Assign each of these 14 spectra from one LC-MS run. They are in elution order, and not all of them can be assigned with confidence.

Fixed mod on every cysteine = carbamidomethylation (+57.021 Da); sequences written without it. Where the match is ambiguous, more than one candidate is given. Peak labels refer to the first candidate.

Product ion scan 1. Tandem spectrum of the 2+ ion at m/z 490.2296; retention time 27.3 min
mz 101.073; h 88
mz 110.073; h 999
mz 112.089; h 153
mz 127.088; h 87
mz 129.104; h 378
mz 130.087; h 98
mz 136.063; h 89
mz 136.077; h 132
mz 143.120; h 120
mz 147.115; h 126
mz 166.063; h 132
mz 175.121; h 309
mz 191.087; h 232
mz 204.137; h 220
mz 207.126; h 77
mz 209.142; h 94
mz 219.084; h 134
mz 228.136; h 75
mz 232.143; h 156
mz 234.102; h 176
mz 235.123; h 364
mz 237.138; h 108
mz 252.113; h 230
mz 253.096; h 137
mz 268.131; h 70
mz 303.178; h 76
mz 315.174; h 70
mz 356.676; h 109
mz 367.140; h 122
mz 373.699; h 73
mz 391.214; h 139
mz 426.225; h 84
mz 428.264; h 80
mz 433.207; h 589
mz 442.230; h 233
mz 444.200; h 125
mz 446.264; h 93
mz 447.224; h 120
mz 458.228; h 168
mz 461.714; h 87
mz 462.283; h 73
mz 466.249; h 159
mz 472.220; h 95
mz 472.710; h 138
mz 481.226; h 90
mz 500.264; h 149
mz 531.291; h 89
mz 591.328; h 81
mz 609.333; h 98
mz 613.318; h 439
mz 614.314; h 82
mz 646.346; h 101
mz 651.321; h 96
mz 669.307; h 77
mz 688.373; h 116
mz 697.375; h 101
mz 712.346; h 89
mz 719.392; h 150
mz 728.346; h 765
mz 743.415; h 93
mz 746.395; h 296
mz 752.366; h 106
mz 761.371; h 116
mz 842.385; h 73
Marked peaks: immonium H 110.073, y5 728.346, y6++ 433.207, y4 613.318, y1 175.121, b3 252.113, b3-H2O 234.102, y3 466.249, immonium R-NH3 112.089, immonium Y 136.077, b4 367.140, parent-H2O++ 481.226, immonium Q 101.073, y7++ 461.714, y2 303.178
Plausible peptides: {"GGHDFYQR": "confident"}
Elemental formula: C43H58N14O13
Precursor error: +14.1 ppm
Bonds covered: 7 of 7
Observed mass: 978.445 Da
Termini: one end was not made by the enzyme

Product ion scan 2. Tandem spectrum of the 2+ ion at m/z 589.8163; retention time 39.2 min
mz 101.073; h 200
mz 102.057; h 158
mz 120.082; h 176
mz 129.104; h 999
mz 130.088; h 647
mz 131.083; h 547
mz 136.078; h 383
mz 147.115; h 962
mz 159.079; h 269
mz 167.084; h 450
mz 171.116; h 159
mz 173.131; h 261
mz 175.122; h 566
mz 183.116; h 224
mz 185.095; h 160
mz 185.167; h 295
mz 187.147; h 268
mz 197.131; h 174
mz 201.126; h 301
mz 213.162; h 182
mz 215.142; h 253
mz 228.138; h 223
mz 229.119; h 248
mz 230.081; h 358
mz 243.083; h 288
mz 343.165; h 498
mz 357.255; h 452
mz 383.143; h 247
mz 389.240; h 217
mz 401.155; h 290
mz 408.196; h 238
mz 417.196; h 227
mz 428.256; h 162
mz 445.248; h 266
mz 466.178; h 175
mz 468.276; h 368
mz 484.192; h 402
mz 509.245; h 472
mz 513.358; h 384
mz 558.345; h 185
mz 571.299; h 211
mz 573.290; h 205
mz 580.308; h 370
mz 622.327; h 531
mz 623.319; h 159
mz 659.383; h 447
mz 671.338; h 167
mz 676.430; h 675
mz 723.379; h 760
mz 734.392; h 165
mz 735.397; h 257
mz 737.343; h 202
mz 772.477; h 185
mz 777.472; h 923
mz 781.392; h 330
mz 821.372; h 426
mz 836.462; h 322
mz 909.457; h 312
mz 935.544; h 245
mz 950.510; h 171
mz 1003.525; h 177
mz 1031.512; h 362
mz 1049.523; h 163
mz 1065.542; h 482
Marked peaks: y1-H2O 129.104, y1 147.115, y7 723.379, y1-NH3 130.088, y6 622.327, b3 343.165, y10 1065.542, y5 509.245, y7-CH4SO 659.383, y8 836.462, a2 201.126, y5-CH4SO 445.248, b2 229.119, y4 408.196, y9 950.510
Plausible peptides: {"LN(+0.98)NLTITGGM(+15.99)K": "leaning", "LN(+0.98)NITITGGM(+15.99)K": "doubtful"}
Observed mass: 1177.618 Da

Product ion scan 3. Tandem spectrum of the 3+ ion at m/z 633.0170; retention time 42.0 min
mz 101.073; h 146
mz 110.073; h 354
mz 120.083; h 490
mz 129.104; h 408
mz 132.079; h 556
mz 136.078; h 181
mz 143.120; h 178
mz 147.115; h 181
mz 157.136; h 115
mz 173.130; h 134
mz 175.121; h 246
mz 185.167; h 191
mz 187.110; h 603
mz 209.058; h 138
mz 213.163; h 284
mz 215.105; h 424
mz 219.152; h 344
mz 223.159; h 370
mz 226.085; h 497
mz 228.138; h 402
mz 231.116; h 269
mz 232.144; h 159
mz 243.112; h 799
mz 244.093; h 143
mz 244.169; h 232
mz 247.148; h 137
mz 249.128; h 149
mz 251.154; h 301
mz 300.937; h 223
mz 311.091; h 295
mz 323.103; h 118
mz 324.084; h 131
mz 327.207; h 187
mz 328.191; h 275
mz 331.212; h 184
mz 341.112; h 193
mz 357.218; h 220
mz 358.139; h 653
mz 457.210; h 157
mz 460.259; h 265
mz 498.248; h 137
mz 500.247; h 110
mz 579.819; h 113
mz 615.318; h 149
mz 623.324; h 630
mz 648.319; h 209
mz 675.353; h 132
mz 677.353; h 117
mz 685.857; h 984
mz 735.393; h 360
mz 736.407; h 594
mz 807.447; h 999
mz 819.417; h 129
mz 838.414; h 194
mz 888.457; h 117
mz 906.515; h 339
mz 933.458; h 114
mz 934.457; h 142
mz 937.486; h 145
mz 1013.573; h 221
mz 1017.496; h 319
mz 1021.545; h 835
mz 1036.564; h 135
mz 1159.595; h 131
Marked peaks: y13++ 685.857, a2 187.110, b2 215.105, y1-H2O 129.104, y14++ 735.393, b3 328.191, y1 147.115, immonium Q 101.073, y11++ 579.819
Plausible peptides: {"DVIVVPDGQDNSPATLKK via the M+1 peak": "fairly confident"}
Elemental formula: C82H138N22O29
Bonds covered: 6 of 17
Observed mass: 1896.029 Da (M+1 peak)

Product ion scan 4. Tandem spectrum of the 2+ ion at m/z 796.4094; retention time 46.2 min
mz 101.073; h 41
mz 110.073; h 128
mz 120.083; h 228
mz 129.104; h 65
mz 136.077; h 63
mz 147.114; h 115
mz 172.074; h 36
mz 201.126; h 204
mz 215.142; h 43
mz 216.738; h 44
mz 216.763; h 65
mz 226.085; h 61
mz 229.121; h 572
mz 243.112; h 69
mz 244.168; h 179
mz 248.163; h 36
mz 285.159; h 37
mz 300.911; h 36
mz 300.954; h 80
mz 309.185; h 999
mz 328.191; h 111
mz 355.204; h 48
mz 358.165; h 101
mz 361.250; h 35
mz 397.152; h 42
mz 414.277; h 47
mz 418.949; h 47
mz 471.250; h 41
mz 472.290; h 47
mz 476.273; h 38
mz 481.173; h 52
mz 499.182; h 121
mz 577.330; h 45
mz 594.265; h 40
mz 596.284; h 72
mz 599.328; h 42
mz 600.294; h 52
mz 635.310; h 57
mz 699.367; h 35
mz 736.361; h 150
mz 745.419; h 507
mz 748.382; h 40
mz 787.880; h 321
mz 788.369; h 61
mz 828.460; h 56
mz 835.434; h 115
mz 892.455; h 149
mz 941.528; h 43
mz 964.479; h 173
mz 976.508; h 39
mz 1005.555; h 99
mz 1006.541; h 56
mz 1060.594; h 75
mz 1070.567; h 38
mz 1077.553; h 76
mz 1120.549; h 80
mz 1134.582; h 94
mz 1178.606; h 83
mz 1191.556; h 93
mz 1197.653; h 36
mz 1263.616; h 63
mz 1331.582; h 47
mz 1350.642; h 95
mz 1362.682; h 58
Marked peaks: b2 229.121, y7 745.419, a2 201.126, y8 892.455, y1 147.114, b3 328.191, internal EVE 358.165, y10 1134.582, y1-H2O 129.104, y11 1263.616, y12 1362.682, y8-CH4SO 828.460, y5 577.330, internal VEEL 471.250, y4 476.273, y2 248.163, b6 699.367, y3 361.250
Plausible peptides: {"VEVEELM(+15.99)PATDLTK via the M+1 peak": "confident"}
Elemental formula: C68H115N15O26S
Bonds covered: 10 of 13
Observed mass: 1590.804 Da (M+1 peak)

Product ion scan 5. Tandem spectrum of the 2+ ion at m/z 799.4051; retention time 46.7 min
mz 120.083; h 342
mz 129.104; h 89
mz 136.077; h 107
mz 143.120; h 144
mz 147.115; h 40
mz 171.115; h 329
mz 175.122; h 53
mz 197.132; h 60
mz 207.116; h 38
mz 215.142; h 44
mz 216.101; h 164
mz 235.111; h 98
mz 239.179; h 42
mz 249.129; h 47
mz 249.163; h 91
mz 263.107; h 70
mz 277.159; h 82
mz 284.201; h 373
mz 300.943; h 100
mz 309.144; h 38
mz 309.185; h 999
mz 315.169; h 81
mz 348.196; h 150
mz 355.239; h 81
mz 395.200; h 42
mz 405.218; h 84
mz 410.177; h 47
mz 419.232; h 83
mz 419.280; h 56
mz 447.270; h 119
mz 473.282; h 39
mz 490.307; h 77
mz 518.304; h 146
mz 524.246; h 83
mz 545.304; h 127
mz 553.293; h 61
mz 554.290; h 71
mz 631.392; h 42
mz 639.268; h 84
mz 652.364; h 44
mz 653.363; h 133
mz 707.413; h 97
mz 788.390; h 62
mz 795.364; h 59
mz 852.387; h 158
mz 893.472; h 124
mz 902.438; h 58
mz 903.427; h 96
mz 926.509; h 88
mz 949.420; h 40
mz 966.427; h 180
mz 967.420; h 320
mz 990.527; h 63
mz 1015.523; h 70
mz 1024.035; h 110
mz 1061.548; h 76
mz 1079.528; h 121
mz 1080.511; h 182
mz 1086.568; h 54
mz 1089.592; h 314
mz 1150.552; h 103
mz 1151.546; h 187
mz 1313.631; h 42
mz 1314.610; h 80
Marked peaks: b3 284.201, b2 171.115, y9 967.420, y11 1151.546, y10 1080.511, y8 852.387, internal LYA 348.196, b5 518.304, a2 143.120, b4 447.270, immonium Y 136.077, y1-H2O 129.104, y5 639.268, y4 524.246, y12 1314.610, a5 490.307, y8-CH4SO 788.390, y7 795.364, b6 631.392, y3 395.200, y1 147.115
Plausible peptides: {"AVLYAIN(+0.98)GGVDEM(+15.99)TK": "confident"}
Elemental formula: C69H112N16O25S
Precursor error: +15.7 ppm
Bonds covered: 11 of 14
Observed mass: 1596.796 Da

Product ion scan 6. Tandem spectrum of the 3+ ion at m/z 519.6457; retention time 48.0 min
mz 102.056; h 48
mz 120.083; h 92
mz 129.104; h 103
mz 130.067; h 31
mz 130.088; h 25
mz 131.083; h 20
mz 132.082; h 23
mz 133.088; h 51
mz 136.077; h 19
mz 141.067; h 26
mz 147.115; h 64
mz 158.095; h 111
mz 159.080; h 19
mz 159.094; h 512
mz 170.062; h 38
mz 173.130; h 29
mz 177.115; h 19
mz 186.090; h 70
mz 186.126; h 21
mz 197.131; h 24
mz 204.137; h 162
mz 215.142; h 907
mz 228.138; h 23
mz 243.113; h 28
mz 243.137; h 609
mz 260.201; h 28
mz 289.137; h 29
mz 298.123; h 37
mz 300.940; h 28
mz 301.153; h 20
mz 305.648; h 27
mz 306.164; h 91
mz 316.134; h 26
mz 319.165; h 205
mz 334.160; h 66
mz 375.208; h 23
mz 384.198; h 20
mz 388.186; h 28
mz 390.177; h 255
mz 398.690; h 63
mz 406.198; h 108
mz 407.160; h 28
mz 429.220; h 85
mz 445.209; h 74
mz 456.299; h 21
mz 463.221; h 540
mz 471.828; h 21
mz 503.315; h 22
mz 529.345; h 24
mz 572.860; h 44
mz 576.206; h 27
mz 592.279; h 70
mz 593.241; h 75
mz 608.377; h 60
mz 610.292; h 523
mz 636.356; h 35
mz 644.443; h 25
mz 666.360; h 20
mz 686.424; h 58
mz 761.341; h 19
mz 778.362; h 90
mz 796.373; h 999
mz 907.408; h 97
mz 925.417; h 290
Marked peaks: a2 158.095, y1-H2O 129.104, b2 186.090, y1 147.115, y12++ 608.377, y14++ 686.424, y11++ 572.860, y2 260.201, b3 243.113, y6 644.443, y1-NH3 130.088, y10++ 529.345, y9++ 471.828
Plausible peptides: {"NAGVASN(+0.98)GKLTVALLK": "fairly confident"}
Elemental formula: C68H121N19O22
Precursor error: +14.1 ppm
Bonds covered: 9 of 15
Observed mass: 1555.915 Da

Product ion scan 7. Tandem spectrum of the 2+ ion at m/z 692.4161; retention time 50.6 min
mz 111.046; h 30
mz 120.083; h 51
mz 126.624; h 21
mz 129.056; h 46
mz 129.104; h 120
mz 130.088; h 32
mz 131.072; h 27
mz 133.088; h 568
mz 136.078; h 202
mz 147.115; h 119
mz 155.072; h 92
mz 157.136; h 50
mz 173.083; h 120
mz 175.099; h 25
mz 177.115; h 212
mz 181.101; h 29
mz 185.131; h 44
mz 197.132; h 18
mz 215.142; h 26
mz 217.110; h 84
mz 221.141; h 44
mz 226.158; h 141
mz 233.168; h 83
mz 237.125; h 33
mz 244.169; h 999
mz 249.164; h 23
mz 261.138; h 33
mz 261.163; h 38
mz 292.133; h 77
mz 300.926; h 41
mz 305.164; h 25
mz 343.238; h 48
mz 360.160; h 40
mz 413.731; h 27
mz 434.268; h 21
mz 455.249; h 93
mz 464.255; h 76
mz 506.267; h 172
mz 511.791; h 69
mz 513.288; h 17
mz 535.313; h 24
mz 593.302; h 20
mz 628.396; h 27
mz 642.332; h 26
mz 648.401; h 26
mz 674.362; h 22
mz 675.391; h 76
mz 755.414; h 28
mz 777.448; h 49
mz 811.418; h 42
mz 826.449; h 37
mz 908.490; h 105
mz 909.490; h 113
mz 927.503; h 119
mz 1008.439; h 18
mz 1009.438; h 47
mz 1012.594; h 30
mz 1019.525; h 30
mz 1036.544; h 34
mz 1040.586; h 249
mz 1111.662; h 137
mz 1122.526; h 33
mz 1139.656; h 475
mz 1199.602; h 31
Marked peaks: y2 244.169, b10 1139.656, b9 1040.586, y2-H2O 226.158, a10 1111.662, y1-H2O 129.104, y1 147.115, b8 927.503, b8-H2O 909.490, b8-H2O++ 455.249, b8++ 464.255, b9-H2O++ 511.791, internal LA-CO 157.136, y3 343.238, internal LA 185.131, b7 826.449, y1-NH3 130.088, a9 1012.594, b6 755.414, b7++ 413.731, internal TL 215.142, b5 642.332, internal VP 197.132, b4 513.288
Plausible peptides: {"NRIEELATLVPK via the M+1 peak": "confident"}
Elemental formula: C61H107N17O19
Bonds covered: 8 of 11
Observed mass: 1382.818 Da (M+1 peak)

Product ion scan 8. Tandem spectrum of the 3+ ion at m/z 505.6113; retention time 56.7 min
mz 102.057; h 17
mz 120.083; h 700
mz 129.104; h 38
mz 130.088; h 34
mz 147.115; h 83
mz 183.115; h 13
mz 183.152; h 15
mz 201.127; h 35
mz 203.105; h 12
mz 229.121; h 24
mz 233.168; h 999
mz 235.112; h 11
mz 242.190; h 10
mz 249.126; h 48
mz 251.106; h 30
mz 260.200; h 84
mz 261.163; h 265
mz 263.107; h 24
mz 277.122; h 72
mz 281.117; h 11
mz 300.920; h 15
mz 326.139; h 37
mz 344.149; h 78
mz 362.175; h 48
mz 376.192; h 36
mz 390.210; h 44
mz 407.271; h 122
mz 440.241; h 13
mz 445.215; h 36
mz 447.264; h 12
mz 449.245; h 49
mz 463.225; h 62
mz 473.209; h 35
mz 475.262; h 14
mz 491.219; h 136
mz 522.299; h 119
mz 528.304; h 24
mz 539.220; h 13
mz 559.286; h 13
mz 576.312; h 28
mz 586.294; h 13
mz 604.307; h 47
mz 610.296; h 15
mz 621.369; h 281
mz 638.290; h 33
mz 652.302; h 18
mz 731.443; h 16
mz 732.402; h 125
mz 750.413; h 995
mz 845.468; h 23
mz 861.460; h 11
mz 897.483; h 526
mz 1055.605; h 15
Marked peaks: immonium F 120.083, y1 147.115, y1-H2O 129.104, a2 201.127, y1-NH3 130.088, y8++ 528.304, b2 229.121, y6 845.468, immonium E 102.057, y8 1055.605
Plausible peptides: {"VETEPIFEFFKK via the M+1 peak": "tentative"}
Observed mass: 1513.812 Da (M+1 peak)

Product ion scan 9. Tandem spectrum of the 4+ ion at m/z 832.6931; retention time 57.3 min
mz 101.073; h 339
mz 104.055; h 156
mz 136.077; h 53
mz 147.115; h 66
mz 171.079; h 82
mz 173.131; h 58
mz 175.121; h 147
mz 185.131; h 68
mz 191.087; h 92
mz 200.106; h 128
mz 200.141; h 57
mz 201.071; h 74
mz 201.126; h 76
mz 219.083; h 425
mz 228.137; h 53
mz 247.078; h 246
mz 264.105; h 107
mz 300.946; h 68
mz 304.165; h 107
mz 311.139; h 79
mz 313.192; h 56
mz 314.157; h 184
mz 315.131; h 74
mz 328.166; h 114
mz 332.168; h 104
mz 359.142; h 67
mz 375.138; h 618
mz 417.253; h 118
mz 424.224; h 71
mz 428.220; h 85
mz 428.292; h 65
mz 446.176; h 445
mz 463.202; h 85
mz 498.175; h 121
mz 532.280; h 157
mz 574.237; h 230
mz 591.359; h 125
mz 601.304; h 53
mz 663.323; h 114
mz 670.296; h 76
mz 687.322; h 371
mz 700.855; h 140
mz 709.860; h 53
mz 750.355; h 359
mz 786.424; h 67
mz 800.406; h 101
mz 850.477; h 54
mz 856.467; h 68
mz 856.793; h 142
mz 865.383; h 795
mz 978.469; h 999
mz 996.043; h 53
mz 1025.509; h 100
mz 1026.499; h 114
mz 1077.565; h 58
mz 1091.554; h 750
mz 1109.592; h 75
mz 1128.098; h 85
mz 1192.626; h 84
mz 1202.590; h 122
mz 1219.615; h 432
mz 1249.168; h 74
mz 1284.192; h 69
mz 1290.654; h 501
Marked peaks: b2 219.083, immonium Q 101.073, b3-H2O 314.157, immonium M 104.055, y5 591.359, b3 332.168, a2 191.087, y19++ 1128.098, b2-H2O 201.071, y22++ 1284.192, y22+++ 856.467, y14++ 786.424, y1 147.115, y4 428.292, y18++ 1077.565, y15++ 850.477, immonium Y 136.077, y17++ 996.043
Plausible peptides: {"MSLAENIALQTYYQKPLSNHGFLDYPAIK via the M+2 peak": "fairly confident"}
Elemental formula: C153H233N37O44S
Bonds covered: 11 of 28
Observed mass: 3326.743 Da (M+2 peak)

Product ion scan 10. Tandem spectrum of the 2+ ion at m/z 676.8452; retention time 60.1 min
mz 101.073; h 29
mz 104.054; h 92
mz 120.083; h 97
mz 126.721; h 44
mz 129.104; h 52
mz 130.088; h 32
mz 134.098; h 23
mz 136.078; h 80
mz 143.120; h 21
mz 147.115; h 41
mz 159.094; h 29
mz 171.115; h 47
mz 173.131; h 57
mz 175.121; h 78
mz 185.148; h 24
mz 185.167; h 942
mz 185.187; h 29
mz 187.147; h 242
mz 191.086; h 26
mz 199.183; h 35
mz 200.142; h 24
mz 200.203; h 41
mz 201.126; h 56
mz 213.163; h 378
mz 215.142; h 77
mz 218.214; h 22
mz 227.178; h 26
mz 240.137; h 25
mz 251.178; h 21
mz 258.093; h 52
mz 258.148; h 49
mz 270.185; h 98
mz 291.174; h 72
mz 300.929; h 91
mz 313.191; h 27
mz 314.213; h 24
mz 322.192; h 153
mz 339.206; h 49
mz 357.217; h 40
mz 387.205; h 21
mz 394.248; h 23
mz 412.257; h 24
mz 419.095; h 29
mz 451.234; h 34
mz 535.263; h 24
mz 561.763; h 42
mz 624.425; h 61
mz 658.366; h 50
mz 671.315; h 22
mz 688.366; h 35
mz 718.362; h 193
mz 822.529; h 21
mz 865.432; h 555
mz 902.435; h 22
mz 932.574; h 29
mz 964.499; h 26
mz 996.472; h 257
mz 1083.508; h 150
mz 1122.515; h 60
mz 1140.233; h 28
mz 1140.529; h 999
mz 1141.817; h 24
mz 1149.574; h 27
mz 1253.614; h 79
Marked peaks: y10 1140.529, a2 185.167, y7 865.432, b2 213.163, y8 996.472, y6 718.362, y2 322.192, y9 1083.508, b3 270.185, immonium F 120.083, immonium M 104.054, y11 1253.614, y1 175.121, y10-H2O 1122.515, internal LGS 258.148, b4-H2O 339.206, internal LG 171.115, y10-H2O++ 561.763, b4 357.217, y3 451.234, internal LGS-H2O 240.137, internal LG-CO 143.120
Plausible peptides: {"VLGSMFD(-18.01)GIEFR": "leaning"}
Observed mass: 1351.676 Da

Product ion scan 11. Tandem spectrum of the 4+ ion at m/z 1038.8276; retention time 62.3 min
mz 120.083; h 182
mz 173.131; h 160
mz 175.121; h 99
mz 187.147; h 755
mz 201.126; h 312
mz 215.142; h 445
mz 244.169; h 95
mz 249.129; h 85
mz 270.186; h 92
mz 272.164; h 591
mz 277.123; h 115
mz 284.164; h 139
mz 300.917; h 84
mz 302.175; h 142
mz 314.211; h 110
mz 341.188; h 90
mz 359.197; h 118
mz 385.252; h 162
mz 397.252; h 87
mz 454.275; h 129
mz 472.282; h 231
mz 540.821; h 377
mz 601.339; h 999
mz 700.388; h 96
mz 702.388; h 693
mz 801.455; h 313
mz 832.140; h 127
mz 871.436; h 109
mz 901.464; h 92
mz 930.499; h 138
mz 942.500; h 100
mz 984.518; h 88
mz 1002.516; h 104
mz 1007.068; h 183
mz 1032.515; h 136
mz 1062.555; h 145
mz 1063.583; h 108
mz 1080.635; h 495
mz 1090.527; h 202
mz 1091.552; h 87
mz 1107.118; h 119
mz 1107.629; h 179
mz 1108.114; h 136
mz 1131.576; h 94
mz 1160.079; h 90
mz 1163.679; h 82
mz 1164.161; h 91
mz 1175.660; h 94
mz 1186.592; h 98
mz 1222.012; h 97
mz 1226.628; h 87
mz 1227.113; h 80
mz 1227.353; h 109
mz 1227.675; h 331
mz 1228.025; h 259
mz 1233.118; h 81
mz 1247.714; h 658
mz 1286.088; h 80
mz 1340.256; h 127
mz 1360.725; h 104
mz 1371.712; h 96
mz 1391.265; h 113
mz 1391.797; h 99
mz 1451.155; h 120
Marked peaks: y24++ 1247.714, b3 272.164, y10 1080.635, y10++ 540.821, b2 201.126, b5 472.282, y19++ 1007.068, immonium F 120.083, y21++ isotope 1107.629, b4 385.252, a2 173.131, b5-H2O 454.275, y24+++ 832.140, y26++ 1340.256, y21++ 1107.118, internal ISL 314.211, y35+++ 1227.353, y6 700.388, y2 244.169, y22++ 1163.679
Plausible peptides: {"SLALSPFTQQANLTGQPAISLPTHIAENGLPLGIHFTAPK via the M+1 peak": "leaning", "SLALSPFTQQAN(+0.98)LTGQPAISLPTHIAENGLPLGIHFTAPK": "doubtful"}
Observed mass: 4151.281 Da (M+1 peak)

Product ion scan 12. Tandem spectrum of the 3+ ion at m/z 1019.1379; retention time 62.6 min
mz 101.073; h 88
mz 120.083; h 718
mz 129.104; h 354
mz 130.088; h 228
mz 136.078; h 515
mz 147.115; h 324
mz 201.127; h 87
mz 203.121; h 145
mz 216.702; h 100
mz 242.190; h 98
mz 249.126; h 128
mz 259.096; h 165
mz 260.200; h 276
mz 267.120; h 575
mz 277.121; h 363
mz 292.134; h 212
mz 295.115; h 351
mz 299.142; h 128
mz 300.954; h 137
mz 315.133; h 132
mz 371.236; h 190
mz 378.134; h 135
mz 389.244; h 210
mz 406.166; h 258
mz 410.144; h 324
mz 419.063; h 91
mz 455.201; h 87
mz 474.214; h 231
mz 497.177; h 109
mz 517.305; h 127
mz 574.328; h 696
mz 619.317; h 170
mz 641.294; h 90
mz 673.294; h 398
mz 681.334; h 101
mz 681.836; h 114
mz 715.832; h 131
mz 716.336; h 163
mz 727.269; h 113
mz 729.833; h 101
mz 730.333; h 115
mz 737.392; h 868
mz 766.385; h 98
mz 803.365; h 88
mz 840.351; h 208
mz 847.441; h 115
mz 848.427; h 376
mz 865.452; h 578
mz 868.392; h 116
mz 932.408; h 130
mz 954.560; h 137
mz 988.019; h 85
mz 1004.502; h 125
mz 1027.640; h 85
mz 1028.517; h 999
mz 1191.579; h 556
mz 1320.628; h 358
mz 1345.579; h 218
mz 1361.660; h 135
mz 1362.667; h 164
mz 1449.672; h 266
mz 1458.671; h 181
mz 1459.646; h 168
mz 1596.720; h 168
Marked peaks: y8 1028.517, y6 737.392, immonium F 120.083, y5 574.328, y7 865.452, a2 267.120, y9 1191.579, immonium Y 136.078, b11++ 673.294, y7-NH3 848.427, internal FE 277.121, y10 1320.628, y1-H2O 129.104, b2 295.115, y1 147.115, b3 410.144, y2 260.200, y11 1449.672, internal FEE 406.166, y1-NH3 130.088, b11 1345.579, internal YQ 292.134, y3 389.244, b7 840.351, y3-H2O 371.236, b12 1458.671, internal EE 259.096, y11-H2O++ 716.336, internal FDD 378.134, internal GQE 315.133, b15++ 932.408, internal FE-CO 249.126, y4 517.305, b12++ isotope 730.333, y7-H2O 847.441, b6 727.269, b4 497.177, b12++ 729.833, y2-H2O 242.190, b13++ 803.365, immonium Q 101.073, internal YYQ 455.201
Plausible peptides: {"M(+15.99)FDSTELKFDDIFEEYYQYGQELK via the M+1 peak": "confident"}
Elemental formula: C140H196N28O47S
Bonds covered: 18 of 23
Observed mass: 3054.392 Da (M+1 peak)

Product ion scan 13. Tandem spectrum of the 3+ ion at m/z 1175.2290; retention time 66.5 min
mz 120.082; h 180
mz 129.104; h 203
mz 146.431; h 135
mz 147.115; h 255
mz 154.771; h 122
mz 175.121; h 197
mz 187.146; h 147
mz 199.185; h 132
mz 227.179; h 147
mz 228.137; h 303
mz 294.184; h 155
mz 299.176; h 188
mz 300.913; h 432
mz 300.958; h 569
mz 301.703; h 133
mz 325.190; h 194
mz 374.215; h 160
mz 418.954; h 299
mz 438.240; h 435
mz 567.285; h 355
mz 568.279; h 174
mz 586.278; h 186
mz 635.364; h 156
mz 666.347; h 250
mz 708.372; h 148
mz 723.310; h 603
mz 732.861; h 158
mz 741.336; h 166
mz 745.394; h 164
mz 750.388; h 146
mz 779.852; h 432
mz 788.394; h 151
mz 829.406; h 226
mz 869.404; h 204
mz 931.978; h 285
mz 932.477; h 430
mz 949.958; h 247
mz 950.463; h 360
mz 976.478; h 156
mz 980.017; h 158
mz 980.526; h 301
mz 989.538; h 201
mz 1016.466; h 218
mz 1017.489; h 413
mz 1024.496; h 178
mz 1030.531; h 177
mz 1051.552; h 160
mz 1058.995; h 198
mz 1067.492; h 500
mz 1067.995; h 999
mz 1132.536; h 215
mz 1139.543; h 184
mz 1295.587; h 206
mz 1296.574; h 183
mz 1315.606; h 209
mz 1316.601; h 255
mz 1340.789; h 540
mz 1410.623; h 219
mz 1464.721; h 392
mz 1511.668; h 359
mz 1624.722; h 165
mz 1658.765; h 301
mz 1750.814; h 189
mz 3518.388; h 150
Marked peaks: b12++ 723.310, y3 438.240, b13++ 779.852, y8 1017.489, b16++ isotope 950.463, y12 1511.668, y4 567.285, y1 147.115, y5 666.347, b16++ 949.958, y6 829.406, y11 1410.623, b8 1016.466, y9 1132.536, y10 1295.587, y14++ 869.404, y1-H2O 129.104, immonium F 120.082, y17-H2O++ 1030.531, b6 741.336, y13 1624.722
Plausible peptides: {"HLDM(+15.99)LDQFGDQELVQLLTDYDSTYVEYQK via the M+1 peak": "confident"}
Elemental formula: C156H232N36O55S
Bonds covered: 16 of 28
Observed mass: 3522.665 Da (M+1 peak)

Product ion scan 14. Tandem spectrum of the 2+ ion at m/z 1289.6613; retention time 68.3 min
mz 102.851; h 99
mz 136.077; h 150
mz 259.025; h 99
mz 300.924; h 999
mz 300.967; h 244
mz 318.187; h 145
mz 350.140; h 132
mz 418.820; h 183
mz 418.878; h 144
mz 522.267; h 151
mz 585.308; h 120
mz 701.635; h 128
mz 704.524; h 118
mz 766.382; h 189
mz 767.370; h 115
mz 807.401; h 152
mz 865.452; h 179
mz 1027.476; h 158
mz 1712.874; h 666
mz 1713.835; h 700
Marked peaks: y15 1713.835, b7 766.382, b8 865.452, y9 1027.476, y7 807.401, y4 522.267, immonium Y 136.077, b3 350.140
Plausible peptides: {"ADYVGFLVPN(+0.98)EFVVGYGIDFAER": "leaning", "ADYVGFLVPNEFVVGYGIDFAER via the M+1 peak": "doubtful"}
Observed mass: 2577.308 Da

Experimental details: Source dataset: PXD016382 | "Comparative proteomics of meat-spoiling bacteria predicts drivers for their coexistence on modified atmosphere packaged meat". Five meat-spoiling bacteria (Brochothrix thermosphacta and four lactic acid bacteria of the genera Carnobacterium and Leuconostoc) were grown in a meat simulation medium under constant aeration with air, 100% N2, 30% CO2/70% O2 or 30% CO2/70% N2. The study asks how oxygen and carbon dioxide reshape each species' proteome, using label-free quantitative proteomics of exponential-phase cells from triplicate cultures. Sample details: material: bacterial cells; medium: meat simulation medium; time: exponential growth phase. Proteins were proteolysed with trypsin. The instrument in this experiment was Q Exactive HF-X; ions were fragmented by HCD.